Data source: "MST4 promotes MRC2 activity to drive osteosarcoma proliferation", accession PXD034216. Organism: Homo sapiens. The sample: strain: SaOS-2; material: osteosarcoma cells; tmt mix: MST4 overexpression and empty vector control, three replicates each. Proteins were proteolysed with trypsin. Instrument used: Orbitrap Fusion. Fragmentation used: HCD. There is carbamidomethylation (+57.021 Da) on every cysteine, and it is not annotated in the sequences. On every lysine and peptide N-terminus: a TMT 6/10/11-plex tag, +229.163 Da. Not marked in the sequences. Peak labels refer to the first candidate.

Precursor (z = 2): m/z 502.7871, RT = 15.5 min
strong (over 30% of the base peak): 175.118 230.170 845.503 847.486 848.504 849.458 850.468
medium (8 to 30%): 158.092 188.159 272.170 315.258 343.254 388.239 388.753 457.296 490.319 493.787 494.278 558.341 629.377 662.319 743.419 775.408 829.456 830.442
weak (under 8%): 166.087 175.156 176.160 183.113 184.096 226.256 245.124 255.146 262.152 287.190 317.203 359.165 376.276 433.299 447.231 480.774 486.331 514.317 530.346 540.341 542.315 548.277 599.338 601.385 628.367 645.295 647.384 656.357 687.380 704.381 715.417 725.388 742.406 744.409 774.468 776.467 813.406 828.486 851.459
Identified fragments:
175.118: y1
262.152: y2
447.231: y4
548.277: y5
662.319: y6
343.254: b1
457.296: b2
558.341: b3
629.377: b4
743.419: b5
830.442: b6
158.092: y1-NH3
245.124: y2-NH3
359.165: y3-NH3
645.295: y6-NH3
540.341: b3-H2O
315.258: a1
530.346: a3
601.385: a4
493.787: prec-H2O^2+
494.278: prec-NH3^2+
230.170: whole tag
Match: INTANSR
Estimated confidence: 99%
Other possibilities: -
Error: -1.7 ppm
Bonds covered: 6 of 6
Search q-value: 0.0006
Protein match: Integrator complex subunit 13 (INTS13, Q9NVM9)
Residues: 661-667